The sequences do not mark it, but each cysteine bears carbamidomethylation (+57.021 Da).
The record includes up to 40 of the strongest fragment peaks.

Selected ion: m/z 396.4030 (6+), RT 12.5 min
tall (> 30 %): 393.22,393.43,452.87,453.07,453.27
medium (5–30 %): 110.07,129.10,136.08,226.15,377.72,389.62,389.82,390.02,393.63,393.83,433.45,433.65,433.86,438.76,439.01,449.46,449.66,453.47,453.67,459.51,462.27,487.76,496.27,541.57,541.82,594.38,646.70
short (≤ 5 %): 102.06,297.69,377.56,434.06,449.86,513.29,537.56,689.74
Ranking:
- IPPKGETKKKFKDPNAPKRPP 60%
Precursor neutral mass: 2372.374 Da
Assigned peaks:
* 438.76 = y8++
* 487.76 = y9-NH3++
* 377.72 = y20^6 isotope
* 496.27 = y9++
* 594.38 = y5
* 646.70 = y17+++
* 377.56 = y20^6
* 297.69 = y5++
* 102.06 = E immonium

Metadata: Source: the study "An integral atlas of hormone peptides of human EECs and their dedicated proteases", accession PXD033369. The material is from Homo sapiens. The sample: genotype: CPE knockout. The peptides were not produced by a protease digestion step. Acquired on Orbitrap Exploris 480.